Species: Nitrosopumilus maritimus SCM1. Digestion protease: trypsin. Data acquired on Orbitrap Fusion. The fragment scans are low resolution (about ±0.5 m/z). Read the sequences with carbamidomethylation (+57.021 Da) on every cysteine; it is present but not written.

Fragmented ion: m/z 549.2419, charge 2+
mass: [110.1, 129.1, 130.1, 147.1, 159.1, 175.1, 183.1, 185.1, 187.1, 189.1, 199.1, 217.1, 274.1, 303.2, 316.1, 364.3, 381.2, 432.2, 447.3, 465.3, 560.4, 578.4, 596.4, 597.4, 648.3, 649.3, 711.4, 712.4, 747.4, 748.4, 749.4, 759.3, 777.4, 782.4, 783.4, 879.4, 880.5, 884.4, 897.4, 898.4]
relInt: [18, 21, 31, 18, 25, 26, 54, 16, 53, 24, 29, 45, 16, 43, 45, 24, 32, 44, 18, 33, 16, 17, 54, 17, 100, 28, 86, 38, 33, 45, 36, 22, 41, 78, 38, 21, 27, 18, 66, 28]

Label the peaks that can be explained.
y1 +K 147.1, y3 +SF 381.2, y5 +SQ 596.4, y6 +D 711.4, y7 +A 782.4, y8 +D 897.4, b1 +(ac)-S 130.1, b3 +AD 316.1, y1-18 129.1, y3-17 364.3, y8-18 879.4, y8-17 880.5, b2-18 183.1, y5+i 597.4, y6+i 712.4, y7+i 783.4, y8+i 898.4

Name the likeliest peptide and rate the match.
(ac)-SADADSQSFK (99%)

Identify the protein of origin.
Uncharacterized protein (Nmar_0580, A9A263), residues 2 to 11.

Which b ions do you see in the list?
b1 and b3.

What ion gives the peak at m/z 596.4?
What appears at m/z 596.4 is y5, namely the last 5 residues (SQSFK), charge 1+.